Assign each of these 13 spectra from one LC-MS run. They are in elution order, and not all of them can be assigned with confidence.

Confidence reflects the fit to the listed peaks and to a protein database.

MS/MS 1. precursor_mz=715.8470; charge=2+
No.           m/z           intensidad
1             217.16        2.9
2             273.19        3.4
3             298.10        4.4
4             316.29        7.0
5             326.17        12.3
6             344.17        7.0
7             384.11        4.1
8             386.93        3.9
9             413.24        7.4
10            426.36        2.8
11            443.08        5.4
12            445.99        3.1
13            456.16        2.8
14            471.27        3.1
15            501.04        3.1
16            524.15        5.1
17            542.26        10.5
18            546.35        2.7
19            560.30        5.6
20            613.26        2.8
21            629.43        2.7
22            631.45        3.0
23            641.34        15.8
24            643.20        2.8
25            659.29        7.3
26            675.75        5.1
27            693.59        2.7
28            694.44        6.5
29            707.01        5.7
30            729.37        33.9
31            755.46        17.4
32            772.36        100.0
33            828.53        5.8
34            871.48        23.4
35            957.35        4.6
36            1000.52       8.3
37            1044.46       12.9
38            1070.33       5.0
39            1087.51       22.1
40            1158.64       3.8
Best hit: GTGGASEVPEEK(+43.01)AR
Confidence: 0.90
Fragment annotation: 273.19 -> b4; 316.29 -> a5; 326.17 -> b5-H2O; 344.17 -> b5; 413.24 -> b6-H2O; 542.26 -> b7-H2O; 546.35 -> y4; 560.30 -> b7; 641.34 -> b8-H2O; 659.29 -> b8; 707.01 -> precursor-H2O++; 755.46 -> y6-NH3; 772.36 -> y6; 871.48 -> y7; 1000.52 -> y8; 1087.51 -> y9; 1158.64 -> y10

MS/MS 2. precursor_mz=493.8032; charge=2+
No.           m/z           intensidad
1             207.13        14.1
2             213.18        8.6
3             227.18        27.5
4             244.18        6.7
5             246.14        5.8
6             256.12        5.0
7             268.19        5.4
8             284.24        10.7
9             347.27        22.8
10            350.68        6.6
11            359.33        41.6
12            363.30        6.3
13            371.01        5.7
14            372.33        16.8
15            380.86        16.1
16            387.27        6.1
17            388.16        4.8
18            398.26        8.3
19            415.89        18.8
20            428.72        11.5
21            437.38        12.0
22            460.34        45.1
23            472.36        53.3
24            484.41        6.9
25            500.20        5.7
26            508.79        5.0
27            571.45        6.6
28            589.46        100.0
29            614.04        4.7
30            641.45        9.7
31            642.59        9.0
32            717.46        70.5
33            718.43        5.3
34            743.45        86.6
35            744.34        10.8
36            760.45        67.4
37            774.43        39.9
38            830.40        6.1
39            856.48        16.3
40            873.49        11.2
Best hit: LIK(+43.01)ELTAR
Confidence: 0.90
Fragment annotation: 227.18 -> b2; 246.14 -> y2; 347.27 -> y3; 380.86 -> y6++; 398.26 -> b3; 437.38 -> y7++; 460.34 -> y4; 571.45 -> y5-H2O; 589.46 -> y5; 743.45 -> y6-NH3; 744.34 -> y6-NH3 isotope; 760.45 -> y6; 856.48 -> y7-NH3; 873.49 -> y7

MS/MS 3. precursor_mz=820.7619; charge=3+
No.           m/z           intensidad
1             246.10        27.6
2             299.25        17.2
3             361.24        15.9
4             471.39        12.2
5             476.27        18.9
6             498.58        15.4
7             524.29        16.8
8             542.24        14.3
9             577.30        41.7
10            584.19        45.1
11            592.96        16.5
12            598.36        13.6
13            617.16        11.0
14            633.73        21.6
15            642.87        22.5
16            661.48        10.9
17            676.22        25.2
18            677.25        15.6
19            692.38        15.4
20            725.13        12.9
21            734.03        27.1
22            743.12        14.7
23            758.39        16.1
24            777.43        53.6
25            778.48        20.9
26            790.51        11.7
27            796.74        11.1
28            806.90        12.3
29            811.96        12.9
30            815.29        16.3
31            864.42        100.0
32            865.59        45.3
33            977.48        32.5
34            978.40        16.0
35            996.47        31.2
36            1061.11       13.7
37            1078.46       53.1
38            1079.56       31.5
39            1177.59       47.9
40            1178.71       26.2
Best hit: AVQKAGNENK(+43.01)TVVTLSTVTDDAR
Confidence: 0.65
Next best: AVQK(+43.01)AGNENKTVVTLSTVTDDAR (prob. 0.25)
Fragment annotation for the first candidate: 246.10 -> y2; 299.25 -> b3; 361.24 -> y3; 476.27 -> y4; 542.24 -> b10++; 577.30 -> y5; 592.96 -> b11++; 598.36 -> y16+++; 676.22 -> y6; 777.43 -> y7; 778.48 -> y7 isotope; 864.42 -> y8; 865.59 -> y8 isotope; 977.48 -> y9; 978.40 -> y9 isotope; 1078.46 -> y10; 1079.56 -> y10 isotope; 1177.59 -> y11; 1178.71 -> y11 isotope

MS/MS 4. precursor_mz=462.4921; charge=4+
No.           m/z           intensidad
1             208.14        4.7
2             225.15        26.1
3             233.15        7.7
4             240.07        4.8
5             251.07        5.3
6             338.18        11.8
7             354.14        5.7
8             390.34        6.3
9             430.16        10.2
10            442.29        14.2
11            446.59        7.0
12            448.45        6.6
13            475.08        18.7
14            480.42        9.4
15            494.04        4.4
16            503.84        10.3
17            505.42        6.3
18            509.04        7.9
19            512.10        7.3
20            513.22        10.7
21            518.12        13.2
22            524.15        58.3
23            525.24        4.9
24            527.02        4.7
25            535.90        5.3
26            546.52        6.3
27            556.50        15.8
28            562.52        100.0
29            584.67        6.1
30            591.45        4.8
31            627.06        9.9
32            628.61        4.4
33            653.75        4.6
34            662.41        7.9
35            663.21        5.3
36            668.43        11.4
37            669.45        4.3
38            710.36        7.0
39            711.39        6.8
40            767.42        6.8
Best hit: SHLWADIEKVYN(+0.98)SKR
Confidence: 0.95
Fragment annotation: 225.15 -> b2; 338.18 -> b3; 390.34 -> y3; 442.29 -> y11+++ or b11-H2O+++; 503.84 -> y8-H2O++; 505.42 -> y4; 513.22 -> y8++; 524.15 -> b4; 525.24 -> b4 isotope; 627.06 -> y10++; 662.41 -> y11++; 668.43 -> y5; 669.45 -> y5 isotope; 710.36 -> b6; 767.42 -> y6

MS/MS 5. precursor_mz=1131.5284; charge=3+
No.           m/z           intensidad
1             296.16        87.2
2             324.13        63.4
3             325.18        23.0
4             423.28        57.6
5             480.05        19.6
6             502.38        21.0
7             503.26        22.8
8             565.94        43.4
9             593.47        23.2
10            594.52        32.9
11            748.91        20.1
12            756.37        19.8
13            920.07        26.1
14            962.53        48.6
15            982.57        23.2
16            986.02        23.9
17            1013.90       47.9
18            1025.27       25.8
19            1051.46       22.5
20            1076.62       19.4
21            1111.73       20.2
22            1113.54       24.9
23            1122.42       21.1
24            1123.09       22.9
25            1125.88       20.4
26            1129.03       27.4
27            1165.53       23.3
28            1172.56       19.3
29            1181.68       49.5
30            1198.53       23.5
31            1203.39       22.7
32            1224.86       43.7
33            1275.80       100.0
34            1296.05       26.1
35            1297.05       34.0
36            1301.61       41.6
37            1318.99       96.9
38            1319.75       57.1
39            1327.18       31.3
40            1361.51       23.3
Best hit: C(+57.02)YVGLYSTSVPSLQTGAEQLC(+57.02)DGKC(+57.02)ASVNAR isolated at M+1
Confidence: 0.75
Next best: C(+57.02)YVGLYSTSVPSLQTGAEQ(+0.98)LC(+57.02)DGKC(+57.02)ASVNAR (prob. 0.05); C(+57.02)YVGLYSTSVPSLQ(+0.98)TGAEQLC(+57.02)DGKC(+57.02)ASVNAR (prob. 0.05)
Fragment annotation for the first candidate: 296.16 -> a2; 324.13 -> b2; 423.28 -> b3; 480.05 -> b4; 565.94 -> b10++; 593.47 -> b5; 756.37 -> b6; 962.53 -> y9; 1172.56 -> y22-NH3++ or y22-H2O++; 1224.86 -> y23++; 1318.99 -> y25++

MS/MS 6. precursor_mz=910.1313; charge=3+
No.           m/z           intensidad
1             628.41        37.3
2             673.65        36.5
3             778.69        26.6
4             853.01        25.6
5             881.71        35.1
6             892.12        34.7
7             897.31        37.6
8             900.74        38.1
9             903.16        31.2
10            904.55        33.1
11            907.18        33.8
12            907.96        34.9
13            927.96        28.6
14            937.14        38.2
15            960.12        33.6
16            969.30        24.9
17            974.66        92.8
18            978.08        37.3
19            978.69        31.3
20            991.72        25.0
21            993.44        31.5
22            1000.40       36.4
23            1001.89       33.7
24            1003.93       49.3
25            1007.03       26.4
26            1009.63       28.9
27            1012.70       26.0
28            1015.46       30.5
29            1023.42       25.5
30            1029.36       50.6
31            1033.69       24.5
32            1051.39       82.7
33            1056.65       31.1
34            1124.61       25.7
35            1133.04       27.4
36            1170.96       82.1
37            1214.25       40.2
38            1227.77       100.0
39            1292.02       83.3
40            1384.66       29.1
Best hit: SRLVGDLDDAQVDVERAN(+0.98)GVASALEK
Confidence: 0.50
Fragment annotation: 628.41 -> b6; 904.55 -> precursor-H2O+++; 927.96 -> y18-H2O++; 937.14 -> y18++; 969.30 -> b18-H2O++; 978.08 -> b18++; 1051.39 -> y20++; 1170.96 -> b23++; 1292.02 -> b25++; 1384.66 -> b13

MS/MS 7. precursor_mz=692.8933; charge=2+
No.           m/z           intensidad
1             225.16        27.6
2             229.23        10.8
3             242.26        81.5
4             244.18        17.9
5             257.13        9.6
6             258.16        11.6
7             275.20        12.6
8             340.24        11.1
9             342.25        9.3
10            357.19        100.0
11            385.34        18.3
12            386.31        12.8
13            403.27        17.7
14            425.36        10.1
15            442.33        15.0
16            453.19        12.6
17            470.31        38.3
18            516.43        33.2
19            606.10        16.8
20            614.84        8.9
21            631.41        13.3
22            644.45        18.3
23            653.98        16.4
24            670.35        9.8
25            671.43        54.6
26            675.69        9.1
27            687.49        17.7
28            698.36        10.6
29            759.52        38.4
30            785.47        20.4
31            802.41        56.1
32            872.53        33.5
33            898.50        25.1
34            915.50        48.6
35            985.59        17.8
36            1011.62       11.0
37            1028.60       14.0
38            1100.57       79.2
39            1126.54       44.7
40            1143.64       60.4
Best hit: LQDLIDK(+43.01)LQQK
Confidence: 0.90
Fragment annotation: 225.16 -> b2-NH3; 242.26 -> b2; 257.13 -> y2-H2O; 258.16 -> y2-NH3; 275.20 -> y2; 340.24 -> b3-NH3; 357.19 -> b3; 385.34 -> y3-H2O; 403.27 -> y3; 442.33 -> a4; 453.19 -> b4-NH3; 470.31 -> b4; 516.43 -> y4; 670.35 -> a6 or y5-NH3; 687.49 -> y5; 698.36 -> b6; 785.47 -> y6-NH3; 802.41 -> y6; 898.50 -> y7-NH3; 915.50 -> y7; 1011.62 -> y8-NH3; 1028.60 -> y8; 1143.64 -> y9

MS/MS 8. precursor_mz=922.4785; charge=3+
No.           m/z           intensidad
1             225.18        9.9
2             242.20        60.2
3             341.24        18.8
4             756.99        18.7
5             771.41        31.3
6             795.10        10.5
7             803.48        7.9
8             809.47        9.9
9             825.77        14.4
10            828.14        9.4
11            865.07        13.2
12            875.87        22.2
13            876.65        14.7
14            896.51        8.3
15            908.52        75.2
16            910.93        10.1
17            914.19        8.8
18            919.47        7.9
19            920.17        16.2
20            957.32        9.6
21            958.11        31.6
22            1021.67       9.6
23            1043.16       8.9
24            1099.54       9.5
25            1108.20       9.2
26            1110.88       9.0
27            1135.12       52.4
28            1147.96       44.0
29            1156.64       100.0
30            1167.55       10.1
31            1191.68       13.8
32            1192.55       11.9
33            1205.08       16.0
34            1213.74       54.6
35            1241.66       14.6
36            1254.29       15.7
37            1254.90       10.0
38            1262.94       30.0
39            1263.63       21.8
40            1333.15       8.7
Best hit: IQVNPEK(+43.01)YTGIATGFRTTIAEEGAR
Confidence: 0.30
Fragment annotation: 225.18 -> b2-NH3; 242.20 -> b2; 341.24 -> b3; 771.41 -> y21+++; 809.47 -> y22+++; 825.77 -> y16++; 875.87 -> y17++; 957.32 -> y18++; 1043.16 -> y19++; 1099.54 -> b9-NH3; 1167.55 -> b21++; 1262.94 -> y23++

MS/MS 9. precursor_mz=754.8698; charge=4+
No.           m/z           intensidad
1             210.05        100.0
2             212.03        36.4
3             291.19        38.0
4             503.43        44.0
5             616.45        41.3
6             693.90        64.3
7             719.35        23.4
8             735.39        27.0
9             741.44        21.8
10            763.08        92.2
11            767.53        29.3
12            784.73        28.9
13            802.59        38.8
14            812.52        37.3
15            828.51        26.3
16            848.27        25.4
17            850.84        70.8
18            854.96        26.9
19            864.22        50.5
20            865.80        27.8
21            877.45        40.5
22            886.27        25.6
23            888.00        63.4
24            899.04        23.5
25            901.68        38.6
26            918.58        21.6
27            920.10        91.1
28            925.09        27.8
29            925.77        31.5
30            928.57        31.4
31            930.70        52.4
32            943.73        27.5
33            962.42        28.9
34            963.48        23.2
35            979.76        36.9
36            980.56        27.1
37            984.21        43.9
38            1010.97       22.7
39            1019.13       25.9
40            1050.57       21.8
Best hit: VISLDEVSKHNWEDADQSC(+57.02)WIVISGK isolated at M+1
Confidence: 0.90
Fragment annotation: 291.19 -> y3; 503.43 -> y5; 616.45 -> y6; 802.59 -> y7; 920.10 -> b16++; 962.42 -> y8; 984.21 -> b17++

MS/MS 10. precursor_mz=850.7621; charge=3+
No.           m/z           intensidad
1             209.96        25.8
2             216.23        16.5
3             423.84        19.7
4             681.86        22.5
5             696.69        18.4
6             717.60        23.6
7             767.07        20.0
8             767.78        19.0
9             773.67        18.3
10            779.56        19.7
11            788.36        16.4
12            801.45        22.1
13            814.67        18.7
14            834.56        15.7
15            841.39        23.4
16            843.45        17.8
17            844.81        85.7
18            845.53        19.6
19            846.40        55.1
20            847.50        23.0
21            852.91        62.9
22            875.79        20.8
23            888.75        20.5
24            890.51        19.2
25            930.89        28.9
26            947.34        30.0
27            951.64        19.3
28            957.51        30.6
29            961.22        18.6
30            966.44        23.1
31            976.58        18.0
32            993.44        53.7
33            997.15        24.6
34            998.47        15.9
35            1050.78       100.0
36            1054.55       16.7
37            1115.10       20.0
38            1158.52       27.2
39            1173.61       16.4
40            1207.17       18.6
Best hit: FSSKDAENLVRDVIEPMASDGLR isolated at M+1
Confidence: 0.90
Fragment annotation: 423.84 -> y8++; 681.86 -> b12++; 788.36 -> b14++; 801.45 -> y22+++; 843.45 -> b15-H2O++; 844.81 -> precursor-H2O+++; 846.40 -> y8; 847.50 -> y8 isotope; 852.91 -> b15++; 957.51 -> y17++; 966.44 -> b17++; 993.44 -> y18++; 1050.78 -> y19++; 1158.52 -> y21++

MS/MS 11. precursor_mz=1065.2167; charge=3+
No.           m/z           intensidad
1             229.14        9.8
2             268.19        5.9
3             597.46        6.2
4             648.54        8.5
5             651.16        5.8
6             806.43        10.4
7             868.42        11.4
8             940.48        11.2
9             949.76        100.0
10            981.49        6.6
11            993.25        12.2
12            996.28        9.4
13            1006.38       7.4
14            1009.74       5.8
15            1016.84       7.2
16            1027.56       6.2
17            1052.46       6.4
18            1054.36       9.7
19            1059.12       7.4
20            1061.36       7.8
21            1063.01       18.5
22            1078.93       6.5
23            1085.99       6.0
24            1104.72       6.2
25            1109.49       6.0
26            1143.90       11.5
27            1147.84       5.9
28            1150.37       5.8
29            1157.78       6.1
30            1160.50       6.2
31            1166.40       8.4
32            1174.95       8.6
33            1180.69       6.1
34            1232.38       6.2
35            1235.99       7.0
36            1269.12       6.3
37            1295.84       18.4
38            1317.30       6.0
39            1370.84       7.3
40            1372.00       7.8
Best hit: GAIKLNASLIQVSPPDAFGFC(+57.02)SLGTSVDTAR isolated at M+1
Confidence: 0.90
Fragment annotation: 229.14 -> y2-NH3; 597.46 -> b6; 648.54 -> b13++ or y6; 806.43 -> y8; 868.42 -> b9; 940.48 -> b19++ or y18-H2O++; 949.76 -> y18++; 981.49 -> b10; 993.25 -> y19++; 1006.38 -> y10; 1059.12 -> precursor-H2O+++; 1109.49 -> b11; 1166.40 -> y11; 1180.69 -> a12; 1295.84 -> b13; 1370.84 -> y13; 1372.00 -> y13 isotope

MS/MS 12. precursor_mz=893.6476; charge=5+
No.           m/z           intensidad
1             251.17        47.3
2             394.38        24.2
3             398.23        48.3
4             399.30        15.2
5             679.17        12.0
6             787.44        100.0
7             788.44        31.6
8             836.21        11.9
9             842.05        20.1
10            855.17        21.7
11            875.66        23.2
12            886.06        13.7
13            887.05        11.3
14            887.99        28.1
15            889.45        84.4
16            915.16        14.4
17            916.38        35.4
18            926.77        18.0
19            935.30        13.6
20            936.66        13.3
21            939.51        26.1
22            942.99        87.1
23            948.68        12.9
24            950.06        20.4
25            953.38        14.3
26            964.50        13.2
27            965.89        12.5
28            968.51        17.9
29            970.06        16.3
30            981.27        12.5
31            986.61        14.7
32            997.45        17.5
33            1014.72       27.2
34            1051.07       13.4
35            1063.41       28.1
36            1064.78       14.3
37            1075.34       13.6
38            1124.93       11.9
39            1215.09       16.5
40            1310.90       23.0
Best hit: IHFPLAAYTPLISAEKAYHEALSVSDITNSC(+57.02)FEPANQMVK isolated at M+1
Confidence: 0.60
Fragment annotation: 251.17 -> b2; 394.38 -> y7++; 398.23 -> b3; 399.30 -> b3 isotope; 787.44 -> y7; 788.44 -> y7 isotope; 916.38 -> y8; 986.61 -> a9; 1014.72 -> b9; 1063.41 -> y9

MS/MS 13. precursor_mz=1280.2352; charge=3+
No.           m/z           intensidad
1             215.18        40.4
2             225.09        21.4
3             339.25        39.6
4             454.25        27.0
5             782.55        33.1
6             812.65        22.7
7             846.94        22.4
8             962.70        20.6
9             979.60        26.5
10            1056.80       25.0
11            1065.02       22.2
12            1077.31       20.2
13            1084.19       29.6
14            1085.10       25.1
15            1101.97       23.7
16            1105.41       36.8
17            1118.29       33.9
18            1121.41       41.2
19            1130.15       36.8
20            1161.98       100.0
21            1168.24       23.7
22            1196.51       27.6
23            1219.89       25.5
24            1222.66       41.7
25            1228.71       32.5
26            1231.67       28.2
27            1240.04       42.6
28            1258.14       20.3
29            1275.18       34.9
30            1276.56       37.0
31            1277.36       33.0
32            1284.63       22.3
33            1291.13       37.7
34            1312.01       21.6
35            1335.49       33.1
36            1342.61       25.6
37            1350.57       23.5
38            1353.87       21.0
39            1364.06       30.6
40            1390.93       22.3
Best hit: EINPAAGEFESLTELAMIC(+57.02)AMC(+57.02)N(+0.98)DSSVDYNETKK
Confidence: 0.35
Next best: EINPAAGEFESLTELAMIC(+57.02)AMC(+57.02)NDSSVDYN(+0.98)ETKK (prob. 0.10); EINPAAGEFESLTELAMIC(+57.02)AMC(+57.02)NDSSVDYNETKK isolated at M+1 (prob. 0.05)
Fragment annotation for the first candidate: 215.18 -> a2; 225.09 -> b2-H2O; 339.25 -> b3-H2O; 454.25 -> b4; 782.55 -> y6; 979.60 -> y8-NH3; 1084.19 -> y18++; 1161.98 -> y31+++; 1291.13 -> y22++; 1335.49 -> b24++; 1342.61 -> b13-NH3

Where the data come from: The sample comes from Caenorhabditis elegans. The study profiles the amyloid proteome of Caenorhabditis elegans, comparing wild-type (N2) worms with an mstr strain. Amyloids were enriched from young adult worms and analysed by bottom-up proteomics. Sample details: strain: N2; genotype: wild type; material: whole worms; time: young adult; extract: amyloid enrichment (water-recovered, NaCl-precipitated insoluble fraction). Enzyme: trypsin. Fragmentation: HCD; instrument: Orbitrap Fusion Lumos. Fragment m/z values are accurate only to about 0.5.